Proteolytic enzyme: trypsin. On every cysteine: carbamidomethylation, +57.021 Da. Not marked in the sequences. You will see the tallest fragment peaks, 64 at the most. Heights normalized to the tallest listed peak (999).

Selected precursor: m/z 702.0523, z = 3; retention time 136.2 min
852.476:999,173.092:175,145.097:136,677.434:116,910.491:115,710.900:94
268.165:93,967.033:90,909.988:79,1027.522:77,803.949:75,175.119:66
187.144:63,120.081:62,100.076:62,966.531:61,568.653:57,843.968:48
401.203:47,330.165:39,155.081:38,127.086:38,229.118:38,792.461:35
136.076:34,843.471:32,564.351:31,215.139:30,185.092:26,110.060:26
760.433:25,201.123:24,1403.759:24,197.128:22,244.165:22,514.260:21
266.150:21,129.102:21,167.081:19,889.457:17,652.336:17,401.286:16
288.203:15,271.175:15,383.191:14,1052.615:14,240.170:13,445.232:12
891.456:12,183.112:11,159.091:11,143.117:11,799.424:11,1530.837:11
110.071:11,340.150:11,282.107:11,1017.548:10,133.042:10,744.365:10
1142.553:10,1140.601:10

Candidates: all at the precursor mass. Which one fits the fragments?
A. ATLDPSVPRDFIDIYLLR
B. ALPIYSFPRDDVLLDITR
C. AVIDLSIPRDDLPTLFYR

The answer is A.

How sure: 0.99
Labelled peaks: 852.476 y14²⁺; 173.092 b2; 145.097 a2; 677.434 y5; 910.491 y15²⁺ isotope; 710.900 y11²⁺; 268.165 b3-H2O; 967.033 y16²⁺ isotope; 909.988 y15²⁺; 803.949 y13²⁺; 175.119 y1; 187.144 int(TL-CO); 120.081 imm F; 966.531 y16²⁺; 843.968 y14-NH3²⁺; 401.203 b4; 330.165 int(TLD); 155.081 b2-H2O; 229.118 int(LD); 792.461 y6; 136.076 imm Y; 843.471 y14-H2O²⁺; 564.351 y4; 215.139 int(TL); 185.092 int(PS); 760.433 y12²⁺; 201.123 int(LD-CO); 1403.759 y11-NH3; 197.128 int(VP); 167.081 int(PS-H2O); 652.336 int(PSVPRD); 401.286 y3; 288.203 y2; 271.175 y2-NH3; 383.191 b4-H2O; 1052.615 y8; 744.365 int(PRDFID)